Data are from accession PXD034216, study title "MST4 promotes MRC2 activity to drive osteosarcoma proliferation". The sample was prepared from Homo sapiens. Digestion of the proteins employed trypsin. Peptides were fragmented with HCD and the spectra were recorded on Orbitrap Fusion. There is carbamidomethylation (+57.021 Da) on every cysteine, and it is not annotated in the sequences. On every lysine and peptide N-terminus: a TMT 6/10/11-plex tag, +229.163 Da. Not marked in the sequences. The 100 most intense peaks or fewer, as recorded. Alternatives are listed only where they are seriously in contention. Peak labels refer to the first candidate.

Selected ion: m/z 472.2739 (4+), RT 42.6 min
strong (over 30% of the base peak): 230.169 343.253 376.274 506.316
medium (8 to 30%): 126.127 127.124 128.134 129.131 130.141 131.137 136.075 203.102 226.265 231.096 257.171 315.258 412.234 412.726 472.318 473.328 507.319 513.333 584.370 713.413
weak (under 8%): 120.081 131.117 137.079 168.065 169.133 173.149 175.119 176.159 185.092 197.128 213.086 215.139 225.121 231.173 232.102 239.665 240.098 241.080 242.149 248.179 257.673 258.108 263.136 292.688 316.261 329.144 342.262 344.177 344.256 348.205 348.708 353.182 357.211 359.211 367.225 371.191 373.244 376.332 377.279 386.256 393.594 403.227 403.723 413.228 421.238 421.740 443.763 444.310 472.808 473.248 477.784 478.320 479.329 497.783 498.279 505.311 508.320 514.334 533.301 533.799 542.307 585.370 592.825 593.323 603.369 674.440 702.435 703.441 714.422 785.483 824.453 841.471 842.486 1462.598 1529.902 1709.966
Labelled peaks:
* 126.127 = tag reporter
* 127.124 = tag reporter
* 128.134 = tag reporter
* 129.131 = tag reporter
* 130.141 = tag reporter
* 131.137 = tag reporter
* 136.075 = immonium Y
* 137.079 = immonium Y iso1
* 169.133 = internal-PV-CO
* 197.128 = internal-PV
* 203.102 = internal-TE-CO
* 213.086 = internal-TE-H2O
* 230.169 = intact tag
* 231.096 = internal-TE
* 231.173 = intact tag iso1
* 232.102 = internal-TE iso1
* 240.098 = internal-QE-H2O
* 242.149 = internal-IQ
* 257.171 = y2^2
* 257.673 = y2^2 iso1
* 258.108 = internal-QE
* 292.688 = y3^2
* 315.258 = a1
* 316.261 = a1 iso1
* 329.144 = internal-QEA
* 343.253 = b1
* 344.256 = b1 iso1
* 348.205 = y4-H2O^2
* 348.708 = y4-H2O^2 iso1
* 353.182 = internal-EIQ-H2O
* 357.211 = y4^2
* 371.191 = internal-EIQ
* 376.274 = y1
* 377.279 = y1 iso1
* 412.234 = y5-H2O^2
* 412.726 = y5-NH3^2
* 413.228 = y5-NH3^2 iso1
* 421.238 = y5^2
* 421.740 = y5^2 iso1
* 477.784 = y6^2
* 478.320 = a2
* 506.316 = b2
* 507.319 = b2 iso1
* 508.320 = b2 iso2
* 513.333 = y2
* 514.334 = y2 iso1
* 533.301 = y7-H2O^2
* 533.799 = y7-H2O^2 iso1
* 542.307 = y7^2
* 584.370 = y3
* 585.370 = y3 iso1
* 592.825 = y8^2
* 593.323 = y8^2 iso1
* 603.369 = b3
* 674.440 = a4
* 702.435 = b4
* 703.441 = b4 iso1
* 713.413 = y4
* 714.422 = y4 iso1
* 785.483 = b5-H2O
* 824.453 = y5-NH3
* 841.471 = y5
First choice: IYPVTEIQEAHK - firm, 99%
Elemental formula: C81[13C]8H142N18[15N]2O24 | Mass error: -2.6 ppm | Share of listed intensity explained: 81% | Backbone bonds with an ion: 11 of 11 | Protein match: Quinone oxidoreductase PIG3 (TP53I3, Q53FA7) | Residues: 304-315 | Species: Homo sapiens | Observed mass: 1885.066 Da